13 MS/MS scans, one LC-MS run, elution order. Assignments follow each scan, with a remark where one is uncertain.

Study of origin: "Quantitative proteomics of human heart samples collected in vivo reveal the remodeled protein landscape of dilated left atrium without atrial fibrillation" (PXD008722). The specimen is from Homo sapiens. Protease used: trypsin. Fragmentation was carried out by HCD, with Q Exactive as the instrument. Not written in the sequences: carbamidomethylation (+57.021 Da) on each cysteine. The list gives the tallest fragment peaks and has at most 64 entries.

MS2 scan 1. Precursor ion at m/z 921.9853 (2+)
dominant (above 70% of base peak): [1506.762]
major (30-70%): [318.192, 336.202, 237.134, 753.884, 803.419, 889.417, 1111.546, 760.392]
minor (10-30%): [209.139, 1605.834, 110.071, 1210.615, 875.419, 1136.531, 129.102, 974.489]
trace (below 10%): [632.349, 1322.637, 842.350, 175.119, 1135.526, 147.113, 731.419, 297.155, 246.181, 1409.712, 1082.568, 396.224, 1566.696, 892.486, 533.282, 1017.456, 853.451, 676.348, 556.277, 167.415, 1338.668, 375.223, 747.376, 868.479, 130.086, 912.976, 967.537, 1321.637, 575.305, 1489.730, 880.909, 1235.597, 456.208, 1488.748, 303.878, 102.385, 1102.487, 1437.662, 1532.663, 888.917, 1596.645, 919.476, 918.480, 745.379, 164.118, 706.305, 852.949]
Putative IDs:
* HVVPAQVHVN[+0.9840]GGALASER with an M+1 precursor (90%)
Chemical formula: C79H128N26O25
Bonds covered: 11 of 17
Annotated peaks:
- 110.071: imm. H
- 175.119: y1
- 209.139: a2
- 237.134: b2
- 297.155: int PAQ
- 318.192: b3-H2O
- 336.202: b3
- 396.224: int VPAQ
- 533.282: int PAQVH
- 556.277: y11^2
- 632.349: b6
- 731.419: b7
- 745.379: y15-NH3^2
- 753.884: y15^2
- 760.392: y8
- 803.419: y16^2
- 852.949: y17^2
- 853.451: y17^2 isotope
- 868.479: b8
- 875.419: y9
- 912.976: prec-NH3^2
- 967.537: b9
- 974.489: y10
- 1082.568: b10
- 1111.546: y11
- 1210.615: y12
- 1321.637: y13-NH3
- 1322.637: y13-NH3 isotope
- 1338.668: y13
- 1409.712: y14
- 1488.748: y15-H2O
- 1489.730: y15-NH3
- 1506.762: y15
- 1605.834: y16

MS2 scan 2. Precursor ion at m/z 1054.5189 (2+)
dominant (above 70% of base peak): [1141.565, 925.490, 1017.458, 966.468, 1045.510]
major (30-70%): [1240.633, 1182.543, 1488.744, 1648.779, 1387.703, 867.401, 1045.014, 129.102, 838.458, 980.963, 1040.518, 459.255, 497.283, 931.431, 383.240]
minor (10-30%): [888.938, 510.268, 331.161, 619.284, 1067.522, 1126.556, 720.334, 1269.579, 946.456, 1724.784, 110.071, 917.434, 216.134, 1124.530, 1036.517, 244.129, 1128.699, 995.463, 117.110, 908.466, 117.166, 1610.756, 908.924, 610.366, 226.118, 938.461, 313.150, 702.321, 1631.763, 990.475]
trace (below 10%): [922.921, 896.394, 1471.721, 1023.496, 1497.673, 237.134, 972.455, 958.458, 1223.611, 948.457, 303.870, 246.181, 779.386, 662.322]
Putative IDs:
* SKDKCTFVTDSPMLNHVK with an M+1 precursor (99%)
Chemical formula: C90H147N25O29S2
Bonds covered: 15 of 17
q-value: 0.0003
Annotated peaks:
- 110.071: imm. H
- 129.102: y1-H2O
- 216.134: b2
- 237.134: int HV
- 244.129: int KD
- 246.181: y2
- 313.150: b3-H2O
- 331.161: b3
- 383.240: y3
- 459.255: b4
- 497.283: y4
- 610.366: y5
- 619.284: b5
- 702.321: b6-H2O
- 720.334: b6
- 838.458: y7
- 867.401: b7
- 888.938: y15^2
- 908.466: y8-NH3
- 922.921: b16-NH3^2
- 925.490: y8
- 931.431: b16^2
- 946.456: y16^2
- 948.457: b8-H2O
- 966.468: b8
- 972.455: b17-NH3^2
- 980.963: b17^2
- 1023.496: y9-NH3
- 1040.518: y9
- 1045.014: prec-H2O^2
- 1045.510: prec-NH3^2
- 1067.522: b9
- 1124.530: y10-NH3
- 1141.565: y10
- 1182.543: b10
- 1223.611: y11-NH3
- 1240.633: y11
- 1269.579: b11
- 1387.703: y12
- 1471.721: y13-NH3
- 1488.744: y13
- 1497.673: b13
- 1610.756: b14
- 1631.763: y14-NH3
- 1648.779: y14
- 1724.784: b15

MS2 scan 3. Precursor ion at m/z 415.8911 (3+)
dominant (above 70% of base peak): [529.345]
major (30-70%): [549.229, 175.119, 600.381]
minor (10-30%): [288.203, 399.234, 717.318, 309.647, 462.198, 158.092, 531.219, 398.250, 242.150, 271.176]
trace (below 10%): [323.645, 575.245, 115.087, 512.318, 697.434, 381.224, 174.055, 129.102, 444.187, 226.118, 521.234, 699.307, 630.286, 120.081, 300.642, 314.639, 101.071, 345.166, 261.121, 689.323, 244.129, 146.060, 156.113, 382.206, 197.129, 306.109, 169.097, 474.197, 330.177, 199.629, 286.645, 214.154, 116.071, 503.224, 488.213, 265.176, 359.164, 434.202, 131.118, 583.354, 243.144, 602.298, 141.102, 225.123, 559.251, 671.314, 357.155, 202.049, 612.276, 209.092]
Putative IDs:
* DKW[+31.9898]SPALQIR (90%)
Chemical formula: C55H88N16O17
Bonds covered: 7 of 9
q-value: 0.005
Annotated peaks:
- 101.071: imm. Q
- 141.102: int PA-CO
- 158.092: y1-NH3
- 169.097: int PA
- 175.119: y1
- 214.154: int LQ-CO
- 226.118: b2-H2O
- 242.150: int LQ
- 244.129: b2
- 265.176: y4^2
- 271.176: y2-NH3
- 288.203: y2
- 306.109: int W[+31.9898]S
- 314.639: b5-H2O^2
- 323.645: b5^2
- 359.164: b6^2
- 398.250: y3-H2O
- 399.234: y3-NH3
- 434.202: a3
- 444.187: b3-H2O
- 462.198: b3
- 474.197: int W[+31.9898]SPA
- 512.318: y4-NH3
- 521.234: a4
- 529.345: y4
- 531.219: b4-H2O
- 549.229: b4
- 583.354: y5-NH3
- 600.381: y5
- 689.323: a6
- 697.434: y6
- 699.307: b6-H2O
- 717.318: b6

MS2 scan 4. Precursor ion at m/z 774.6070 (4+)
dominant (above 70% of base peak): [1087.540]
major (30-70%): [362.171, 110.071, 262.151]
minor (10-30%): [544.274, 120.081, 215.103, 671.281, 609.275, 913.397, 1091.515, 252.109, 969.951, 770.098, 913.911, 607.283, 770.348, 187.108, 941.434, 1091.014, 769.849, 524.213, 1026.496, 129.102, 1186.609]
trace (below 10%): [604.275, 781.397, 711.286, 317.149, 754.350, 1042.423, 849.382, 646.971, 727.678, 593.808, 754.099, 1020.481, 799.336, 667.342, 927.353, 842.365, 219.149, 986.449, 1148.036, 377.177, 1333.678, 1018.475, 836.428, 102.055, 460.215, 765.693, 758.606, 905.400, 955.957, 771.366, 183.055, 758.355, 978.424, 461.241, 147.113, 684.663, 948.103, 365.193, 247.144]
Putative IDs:
* HNLCGESEKEQIREDILENQFM[+15.9949]DSR with an M+2 precursor (99%)
Chemical formula: C126H201N39O48S2
Bonds covered: 13 of 24
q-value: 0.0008
Annotated peaks:
- 102.055: imm. E
- 110.071: imm. H
- 120.081: imm. F
- 252.109: b2
- 262.151: y2
- 365.193: b3
- 377.177: y3
- 460.215: y4-CH4SO
- 524.213: y4
- 607.283: y5-CH4SO
- 609.275: b15^3
- 646.971: b16^3
- 671.281: y5
- 684.663: b17^3
- 711.286: b6
- 727.678: b18^3
- 765.693: b19^3
- 769.849: prec-NH3^4
- 770.098: prec-NH3^4 isotope
- 770.348: prec-NH3^4 2nd isotope
- 799.336: y6
- 849.382: y7-CH4SO
- 927.353: b8
- 948.103: y23^3
- 969.951: b16^2
- 978.424: y8-CH4SO
- 1026.496: b17^2
- 1042.423: y8
- 1091.014: b18^2
- 1091.515: y9-CH4SO
- 1148.036: b19^2

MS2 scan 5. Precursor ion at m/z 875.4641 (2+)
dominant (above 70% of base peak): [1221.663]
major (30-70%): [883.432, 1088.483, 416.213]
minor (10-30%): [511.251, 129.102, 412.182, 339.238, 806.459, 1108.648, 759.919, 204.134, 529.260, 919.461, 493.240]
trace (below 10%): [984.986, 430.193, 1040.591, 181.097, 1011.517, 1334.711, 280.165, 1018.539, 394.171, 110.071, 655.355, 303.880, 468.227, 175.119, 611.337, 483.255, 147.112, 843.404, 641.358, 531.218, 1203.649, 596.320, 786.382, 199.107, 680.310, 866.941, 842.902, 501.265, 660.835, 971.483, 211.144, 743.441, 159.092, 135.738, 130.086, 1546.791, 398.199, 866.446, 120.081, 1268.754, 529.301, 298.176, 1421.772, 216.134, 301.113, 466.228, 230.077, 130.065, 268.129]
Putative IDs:
* SGSPTVPIKPPCIPN[+0.9840]GK (99%)
Chemical formula: C77H128N20O24S
Bonds covered: 11 of 16
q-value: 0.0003
Annotated peaks:
- 129.102: y1-H2O
- 130.086: y1-NH3
- 147.112: y1
- 181.097: int PT-H2O
- 199.107: int PT
- 204.134: y2
- 211.144: int PI
- 280.165: int PTV-H2O
- 298.176: int PTV
- 339.238: int PIK
- 412.182: b5-H2O
- 416.213: y4
- 430.193: b5
- 468.227: int PPCI
- 501.265: a6
- 511.251: b6-H2O
- 529.260: b6
- 529.301: y5
- 611.337: y11^2
- 680.310: int PPCIPN[+0.9840]
- 759.919: y14^2
- 786.382: y7
- 866.941: prec-NH3^2
- 883.432: y8
- 1011.517: y9
- 1221.663: y11
- 1334.711: b13
- 1421.772: y13
- 1546.791: b15

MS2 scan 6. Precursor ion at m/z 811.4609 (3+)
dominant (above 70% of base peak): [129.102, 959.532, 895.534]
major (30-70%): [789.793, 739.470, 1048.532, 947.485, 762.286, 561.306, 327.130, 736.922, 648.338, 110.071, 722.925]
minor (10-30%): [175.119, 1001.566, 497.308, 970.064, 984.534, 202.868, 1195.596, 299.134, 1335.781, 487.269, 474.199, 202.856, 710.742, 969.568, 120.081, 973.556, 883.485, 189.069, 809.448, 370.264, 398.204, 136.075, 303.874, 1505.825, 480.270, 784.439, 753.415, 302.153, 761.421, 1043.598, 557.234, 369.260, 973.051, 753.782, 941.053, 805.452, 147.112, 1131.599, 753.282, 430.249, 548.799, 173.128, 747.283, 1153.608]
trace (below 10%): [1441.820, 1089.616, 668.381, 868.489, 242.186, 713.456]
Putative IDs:
* MGLKGPLKTPIAAGHPSM[+15.9949]NLLLR with an M+1 precursor (85%)
* anything else (15%)
Chemical formula: C108H187N31O28S2
Bonds covered: 9 of 22
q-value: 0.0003
Annotated peaks:
- 110.071: imm. H
- 175.119: y1
- 189.069: b2
- 302.153: b3
- 430.249: b4
- 480.270: y8^2
- 487.269: b5
- 548.799: y9^2
- 710.742: y20^3
- 736.922: b15^2
- 753.415: y14^2
- 789.793: prec-CH4SO^3
- 805.452: prec-NH3^3
- 895.534: y8-CH4SO
- 941.053: y18-CH4SO^2
- 959.532: y8
- 969.568: y19-CH4SO^2
- 970.064: y19-CH4SO^2 isotope
- 973.051: y18^2
- 973.556: y18^2 isotope
- 1001.566: y19^2
- 1089.616: y10-CH4SO
- 1153.608: y10
- 1335.781: b14
- 1441.820: y14-CH4SO
- 1505.825: y14

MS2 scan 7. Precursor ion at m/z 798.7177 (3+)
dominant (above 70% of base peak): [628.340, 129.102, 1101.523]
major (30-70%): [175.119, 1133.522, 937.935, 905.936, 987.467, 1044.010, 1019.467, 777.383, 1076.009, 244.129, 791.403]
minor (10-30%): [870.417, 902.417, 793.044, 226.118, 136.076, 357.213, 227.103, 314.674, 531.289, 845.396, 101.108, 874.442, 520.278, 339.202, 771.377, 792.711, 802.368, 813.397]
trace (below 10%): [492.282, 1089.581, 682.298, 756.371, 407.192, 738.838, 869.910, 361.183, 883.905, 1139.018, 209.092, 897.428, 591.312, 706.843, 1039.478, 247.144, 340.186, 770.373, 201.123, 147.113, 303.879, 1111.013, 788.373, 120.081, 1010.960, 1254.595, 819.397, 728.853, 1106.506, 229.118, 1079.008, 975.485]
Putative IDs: no peptide assigned

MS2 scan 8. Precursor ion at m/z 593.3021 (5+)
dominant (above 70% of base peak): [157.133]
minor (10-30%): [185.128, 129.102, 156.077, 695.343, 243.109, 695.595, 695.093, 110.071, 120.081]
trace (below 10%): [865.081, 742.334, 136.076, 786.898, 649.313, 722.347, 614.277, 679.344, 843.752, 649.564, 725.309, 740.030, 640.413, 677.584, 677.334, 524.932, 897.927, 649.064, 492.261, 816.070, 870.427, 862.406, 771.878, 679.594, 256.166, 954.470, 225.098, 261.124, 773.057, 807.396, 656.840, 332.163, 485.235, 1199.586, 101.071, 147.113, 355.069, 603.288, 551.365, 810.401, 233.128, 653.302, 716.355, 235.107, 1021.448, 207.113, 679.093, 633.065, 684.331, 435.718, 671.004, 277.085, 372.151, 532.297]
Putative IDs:
* AIAIM[+15.9949]EVAHGKDHPYISEIKQEIESH with an M+1 precursor (95%)
Chemical formula: C130H205N35O42S
Bonds covered: 18 of 25
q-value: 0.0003
Annotated peaks:
- 101.071: imm. Q
- 110.071: imm. H
- 136.076: imm. Y
- 156.077: y1
- 157.133: a2
- 185.128: b2
- 225.098: y2-H2O
- 243.109: y2
- 256.166: b3
- 261.124: int IM[+15.9949]
- 277.085: int M[+15.9949]E
- 332.163: int AIM[+15.9949]
- 372.151: y3
- 435.718: y7^2
- 485.235: y4
- 492.261: y8^2
- 524.932: y13^3
- 614.277: y5
- 656.840: y11^2
- 695.343: b13^2
- 716.355: y18^3
- 725.309: y6-NH3
- 740.030: y19^3
- 742.334: y6
- 773.057: y20^3
- 786.898: y13^2
- 816.070: y21^3
- 865.081: y22^3
- 870.427: y7
- 1199.586: y10

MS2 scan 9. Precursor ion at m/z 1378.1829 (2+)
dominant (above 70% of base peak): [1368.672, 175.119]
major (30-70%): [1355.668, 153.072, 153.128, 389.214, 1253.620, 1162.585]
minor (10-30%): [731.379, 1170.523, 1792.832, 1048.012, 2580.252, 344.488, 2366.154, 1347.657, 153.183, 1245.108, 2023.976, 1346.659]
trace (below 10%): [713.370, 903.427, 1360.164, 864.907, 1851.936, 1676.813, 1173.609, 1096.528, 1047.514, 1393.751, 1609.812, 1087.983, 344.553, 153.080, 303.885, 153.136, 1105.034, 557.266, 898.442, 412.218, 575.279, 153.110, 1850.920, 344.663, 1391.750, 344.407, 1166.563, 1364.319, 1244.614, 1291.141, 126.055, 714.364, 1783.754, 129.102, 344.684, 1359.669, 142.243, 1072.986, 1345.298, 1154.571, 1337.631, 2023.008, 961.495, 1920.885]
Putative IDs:
* TFPTVNPTTGEVIGHVAEGDRADVDR with an M+2 precursor (75%)
* TFPTVN[+0.9840]PTTGEVIGHVAEGDRADVDR with an M+1 precursor (15%)
Annotated peaks, assuming the first:
- 175.119: y1
- 389.214: y3
- 412.218: int PTVN
- 557.266: y5-H2O
- 575.279: y5
- 713.370: y6-H2O
- 731.379: y6
- 903.427: y8
- 1047.514: y20^2
- 1048.012: y20^2 isotope
- 1244.614: b12
- 1368.672: prec-NH3^2
- 1850.920: b18
- 1851.936: b18 isotope

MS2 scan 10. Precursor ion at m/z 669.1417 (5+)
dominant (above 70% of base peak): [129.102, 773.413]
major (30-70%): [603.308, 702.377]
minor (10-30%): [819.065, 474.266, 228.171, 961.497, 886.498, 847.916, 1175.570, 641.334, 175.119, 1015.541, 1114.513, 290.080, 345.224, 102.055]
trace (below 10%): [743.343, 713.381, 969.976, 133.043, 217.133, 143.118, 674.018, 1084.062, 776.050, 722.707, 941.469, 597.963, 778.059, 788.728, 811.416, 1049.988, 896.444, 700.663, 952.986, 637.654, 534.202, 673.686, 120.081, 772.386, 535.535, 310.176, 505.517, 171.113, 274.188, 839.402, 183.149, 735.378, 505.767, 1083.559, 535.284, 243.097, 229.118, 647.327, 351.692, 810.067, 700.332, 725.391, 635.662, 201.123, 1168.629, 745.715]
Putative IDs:
* VKPDRTGVVTDGVKHSMNPFCEIAVEEAVR with an M+1 precursor (90%)
Chemical formula: C143H234N42O46S2
Bonds covered: 14 of 29
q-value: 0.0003
Annotated peaks:
- 102.055: imm. E
- 120.081: imm. F
- 133.043: imm. C(cam)
- 143.118: int AV-CO
- 171.113: int AV
- 175.119: y1
- 201.123: int VT
- 228.171: b2
- 229.118: int VE
- 274.188: y2
- 290.080: int CE
- 345.224: y3
- 351.692: y6^2
- 474.266: y4
- 534.202: int PFCE
- 603.308: y5
- 641.334: b18^3
- 673.686: b19^3
- 674.018: b19^3 isotope
- 702.377: y6
- 722.707: b20^3
- 773.413: y7
- 776.050: b21^3
- 819.065: b22^3
- 886.498: y8
- 952.986: b18-NH3^2
- 961.497: b18^2
- 1015.541: y9
- 1083.559: b20^2
- 1084.062: b20^2 isotope
- 1168.629: b11
- 1175.570: y10

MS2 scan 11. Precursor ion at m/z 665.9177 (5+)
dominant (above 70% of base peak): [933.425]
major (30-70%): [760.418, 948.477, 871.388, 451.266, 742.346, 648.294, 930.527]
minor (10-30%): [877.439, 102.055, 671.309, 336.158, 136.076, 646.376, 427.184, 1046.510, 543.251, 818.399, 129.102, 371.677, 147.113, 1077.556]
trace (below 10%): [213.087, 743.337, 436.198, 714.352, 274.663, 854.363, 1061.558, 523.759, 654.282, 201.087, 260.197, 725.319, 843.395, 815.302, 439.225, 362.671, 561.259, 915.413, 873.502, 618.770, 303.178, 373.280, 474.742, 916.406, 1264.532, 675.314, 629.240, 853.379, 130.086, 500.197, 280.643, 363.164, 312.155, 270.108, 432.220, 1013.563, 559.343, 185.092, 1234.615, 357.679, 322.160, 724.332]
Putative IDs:
* QREEQAEPDGTEEADKSAYLM[+15.9949]GLNSADLLK with an M+1 precursor (85%)
* anything else (15%)
Chemical formula: C138H222N38O55S
Bonds covered: 13 of 29
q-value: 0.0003
Annotated peaks:
- 102.055: imm. E
- 129.102: y1-H2O
- 130.086: y1-NH3
- 136.076: imm. Y
- 147.113: y1
- 185.092: int PD-CO
- 201.087: int AE
- 213.087: int PD
- 260.197: y2
- 270.108: int PDG
- 336.158: b5^2
- 362.671: b6-H2O^2
- 363.164: b6-NH3^2
- 371.677: b6^2
- 373.280: y3
- 436.198: b7^2
- 500.197: int PDGTE
- 543.251: b4
- 559.343: y5
- 629.240: int PDGTEE
- 646.376: y6
- 654.282: b5-NH3
- 671.309: b5
- 714.352: a6
- 724.332: b6-H2O
- 725.319: b6-NH3
- 742.346: b6
- 760.418: y7
- 843.395: a7
- 853.379: b7-H2O
- 854.363: b7-NH3
- 871.388: b7
- 873.502: y8
- 930.527: y9
- 1013.563: y10-CH4SO
- 1077.556: y10

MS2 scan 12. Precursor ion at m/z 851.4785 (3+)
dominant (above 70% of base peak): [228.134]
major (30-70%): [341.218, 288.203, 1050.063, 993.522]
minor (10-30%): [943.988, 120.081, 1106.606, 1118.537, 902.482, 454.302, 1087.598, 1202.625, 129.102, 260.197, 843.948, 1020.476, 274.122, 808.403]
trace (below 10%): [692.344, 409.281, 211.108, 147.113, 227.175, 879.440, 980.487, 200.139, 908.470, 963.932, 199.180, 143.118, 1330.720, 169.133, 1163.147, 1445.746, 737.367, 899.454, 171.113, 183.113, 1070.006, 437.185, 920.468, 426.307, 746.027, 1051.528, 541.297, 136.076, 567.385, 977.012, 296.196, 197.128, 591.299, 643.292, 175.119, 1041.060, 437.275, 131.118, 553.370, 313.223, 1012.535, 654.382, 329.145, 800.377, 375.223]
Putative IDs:
* LNIIIVAEGAIDKN[+0.9840]GKPITSEDIK (99%)
Chemical formula: C113H194N28O38
Bonds covered: 17 of 23
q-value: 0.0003
Annotated peaks:
- 129.102: y1-H2O
- 143.118: int VA-CO
- 147.113: y1
- 171.113: int VA
- 199.180: int II-CO
- 200.139: a2
- 211.108: b2-NH3
- 227.175: int II
- 228.134: b2
- 260.197: y2
- 313.223: a3
- 329.145: int AEGA
- 341.218: b3
- 375.223: y3
- 426.307: a4
- 437.275: b4-NH3
- 454.302: b4
- 567.385: b5
- 591.299: y5
- 643.292: int PITSED
- 692.344: y6
- 843.948: y16^2
- 902.482: y8
- 908.470: y17^2
- 943.988: y18^2
- 993.522: y19^2
- 1041.060: y20-H2O^2
- 1050.063: y20^2
- 1087.598: y10
- 1106.606: y21^2
- 1163.147: y22^2
- 1202.625: y11
- 1330.720: y12
- 1445.746: y13

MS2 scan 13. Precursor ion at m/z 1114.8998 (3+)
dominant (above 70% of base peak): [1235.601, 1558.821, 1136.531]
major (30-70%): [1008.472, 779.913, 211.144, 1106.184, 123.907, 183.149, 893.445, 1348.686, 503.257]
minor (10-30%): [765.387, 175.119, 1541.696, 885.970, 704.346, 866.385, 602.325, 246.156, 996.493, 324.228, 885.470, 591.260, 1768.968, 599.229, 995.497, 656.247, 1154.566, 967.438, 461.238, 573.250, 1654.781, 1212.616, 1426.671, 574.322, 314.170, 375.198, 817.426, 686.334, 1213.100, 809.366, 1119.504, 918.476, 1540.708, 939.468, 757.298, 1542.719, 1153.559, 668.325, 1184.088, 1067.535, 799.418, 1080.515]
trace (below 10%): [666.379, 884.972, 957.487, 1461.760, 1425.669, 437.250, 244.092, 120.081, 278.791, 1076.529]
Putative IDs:
* SSSSELLLTGPGAEEDPLPLIVQDQYVQEAR with an M+1 precursor (99%)
Chemical formula: C145H233N37O53
Bonds covered: 19 of 30
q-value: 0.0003
Annotated peaks:
- 175.119: y1
- 183.149: int PL-CO
- 211.144: int PL
- 244.092: b3-H2O
- 246.156: y2
- 324.228: int LPL
- 375.198: y3
- 503.257: y4
- 573.250: b6-H2O
- 591.260: b6
- 599.229: int PGAEED
- 602.325: y5
- 666.379: int PLIVQD
- 686.334: b7-H2O
- 704.346: b7
- 765.387: y6
- 779.913: y13^2
- 799.418: b8-H2O
- 817.426: b8
- 893.445: y7
- 918.476: b9
- 957.487: b10-H2O
- 1008.472: y8
- 1119.504: y9-NH3
- 1136.531: y9
- 1184.088: y21^2
- 1235.601: y10
- 1348.686: y11
- 1461.760: y12
- 1558.821: y13
- 1768.968: y15